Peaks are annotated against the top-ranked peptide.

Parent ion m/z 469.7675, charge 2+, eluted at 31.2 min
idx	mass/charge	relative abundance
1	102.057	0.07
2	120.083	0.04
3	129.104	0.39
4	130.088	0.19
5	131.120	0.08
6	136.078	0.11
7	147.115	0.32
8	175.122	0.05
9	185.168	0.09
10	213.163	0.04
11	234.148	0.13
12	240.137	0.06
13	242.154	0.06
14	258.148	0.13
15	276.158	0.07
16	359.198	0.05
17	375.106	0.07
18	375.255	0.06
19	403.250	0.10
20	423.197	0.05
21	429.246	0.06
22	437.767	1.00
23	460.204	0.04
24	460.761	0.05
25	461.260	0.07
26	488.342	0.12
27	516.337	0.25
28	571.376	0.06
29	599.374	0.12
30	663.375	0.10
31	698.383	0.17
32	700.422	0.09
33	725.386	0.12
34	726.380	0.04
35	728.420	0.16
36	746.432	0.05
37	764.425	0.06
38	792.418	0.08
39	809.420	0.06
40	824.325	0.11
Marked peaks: 147.115 is y1 | 276.158 is y2 | 423.197 is y3 | 403.250 is b3 | 516.337 is b4 | 663.375 is b5 | 792.418 is b6 | 129.104 is y1-H2O | 130.088 is y1-NH3 | 258.148 is y2-H2O | 359.198 is y3-CH4SO | 599.374 is b5-CH4SO | 728.420 is b6-CH4SO | 375.255 is a3 | 488.342 is a4 | 764.425 is a6 | 437.767 is precursor-CH4SO^2 | 460.761 is precursor-H2O^2 | 102.057 is imm(E) | 120.083 is imm(F)
Proposed peptide: RFVIM(ox)EK
Match confidence: confident
Formula: C42H71N11O11S
Calculated monoisotopic mass: 937.5055 Da
Precursor mass error: +15.9 ppm
Explained intensity: 69%
Bonds covered: 4 of 6
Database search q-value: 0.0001
Protein: Elongation factor Ts (tsf, A0A1D2K631)
Taxon: Brochothrix thermosphacta

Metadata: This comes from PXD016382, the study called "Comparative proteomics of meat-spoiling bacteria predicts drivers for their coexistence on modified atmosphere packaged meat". The sample: material: bacterial cells; medium: meat simulation medium; time: exponential growth phase. Proteins were cut into peptides with trypsin. Spectra from Q Exactive HF-X, fragmentation method HCD.